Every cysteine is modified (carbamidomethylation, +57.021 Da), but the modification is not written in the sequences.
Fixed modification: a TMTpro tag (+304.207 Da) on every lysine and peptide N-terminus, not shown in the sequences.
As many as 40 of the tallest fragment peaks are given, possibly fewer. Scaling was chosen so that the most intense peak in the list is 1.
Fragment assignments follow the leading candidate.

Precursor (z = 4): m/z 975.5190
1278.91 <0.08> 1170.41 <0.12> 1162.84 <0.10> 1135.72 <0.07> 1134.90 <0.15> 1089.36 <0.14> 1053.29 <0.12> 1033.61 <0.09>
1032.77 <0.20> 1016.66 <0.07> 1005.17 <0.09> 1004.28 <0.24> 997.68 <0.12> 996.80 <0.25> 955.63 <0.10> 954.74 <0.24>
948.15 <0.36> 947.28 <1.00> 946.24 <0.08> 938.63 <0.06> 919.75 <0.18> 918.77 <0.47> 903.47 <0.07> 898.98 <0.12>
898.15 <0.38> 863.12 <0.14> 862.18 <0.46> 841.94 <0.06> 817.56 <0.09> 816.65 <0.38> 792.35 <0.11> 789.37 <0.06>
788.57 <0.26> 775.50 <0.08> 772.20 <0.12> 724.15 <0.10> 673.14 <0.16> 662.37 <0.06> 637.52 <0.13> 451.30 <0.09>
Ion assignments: y1 = 451.30; b10^2 = 637.52; b4 = 662.37; y10^2 = 724.15; b5 = 775.50; y11^2 = 788.57; b14^2 = 816.65; y12^2 = 862.18; b15^2 = 898.15; b7 = 903.47; y13^2 = 918.77; y14^2 = 947.28; b16^2 = 954.74; y15^2 = 996.80; b17^2 = 1004.28; b8 = 1016.66; b18^2 = 1032.77; y16^2 = 1053.29; b19^2 = 1089.36; y17^2 = 1134.90; b20^2 = 1162.84; y18^2 = 1170.41
Match: QSAAIGALQEASEAYLVGLFEDTNLCAIHAK
Match confidence: confident
Alternatives: nothing close
Formula: C160[13C]14H278N40[15N]4O54S | Bond coverage: 15 of 30 | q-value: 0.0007 | Source protein: Histone H3.3 (H3-3A, P84243) | Termini: one end was not made by the enzyme

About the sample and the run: The sample was obtained from Homo sapiens. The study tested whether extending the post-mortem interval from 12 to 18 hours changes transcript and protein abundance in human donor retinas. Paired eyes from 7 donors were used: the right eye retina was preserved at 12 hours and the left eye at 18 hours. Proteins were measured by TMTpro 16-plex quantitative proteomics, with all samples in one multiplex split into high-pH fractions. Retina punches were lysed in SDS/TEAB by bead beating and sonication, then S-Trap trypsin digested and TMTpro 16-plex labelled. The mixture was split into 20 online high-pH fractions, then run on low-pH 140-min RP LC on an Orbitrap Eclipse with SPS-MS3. Sample conditions: material: retina (macular punch inferior to fovea); mixed in multiplex: post-mortem interval 12 h and 18 h, 7 donors; fraction: high pH fraction 31% acetonitrile. The digest was prepared with trypsin. For these measurements the instrument was Orbitrap Eclipse and fragmentation was done by CID. Fragment m/z values are accurate only to about 0.5.